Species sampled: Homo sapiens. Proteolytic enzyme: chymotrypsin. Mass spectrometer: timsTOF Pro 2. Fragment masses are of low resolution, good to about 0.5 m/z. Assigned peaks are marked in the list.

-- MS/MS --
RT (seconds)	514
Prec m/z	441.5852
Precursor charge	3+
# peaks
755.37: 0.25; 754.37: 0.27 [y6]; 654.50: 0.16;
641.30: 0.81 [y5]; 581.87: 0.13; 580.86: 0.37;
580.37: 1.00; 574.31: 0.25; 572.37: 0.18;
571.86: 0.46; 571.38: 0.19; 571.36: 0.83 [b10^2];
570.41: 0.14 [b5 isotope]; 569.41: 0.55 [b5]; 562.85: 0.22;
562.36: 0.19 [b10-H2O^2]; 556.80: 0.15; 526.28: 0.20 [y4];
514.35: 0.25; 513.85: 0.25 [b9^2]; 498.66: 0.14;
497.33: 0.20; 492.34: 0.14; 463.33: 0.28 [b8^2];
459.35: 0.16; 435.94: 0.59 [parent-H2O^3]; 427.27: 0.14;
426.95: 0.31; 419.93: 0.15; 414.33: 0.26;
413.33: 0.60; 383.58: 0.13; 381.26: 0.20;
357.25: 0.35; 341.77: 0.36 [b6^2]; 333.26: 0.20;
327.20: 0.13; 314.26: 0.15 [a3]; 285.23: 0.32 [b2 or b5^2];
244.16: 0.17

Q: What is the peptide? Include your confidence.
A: RKGVKIDKTDY [secure]

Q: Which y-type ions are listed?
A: y4, y5 and y6.

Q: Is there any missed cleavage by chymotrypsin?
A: No site was missed.

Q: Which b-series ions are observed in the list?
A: b5, b6, b8, b9 and b10.

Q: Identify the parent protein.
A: Rho GDP-dissociation inhibitor 1 (ARHGDIA, P52565), residues 134 to 144.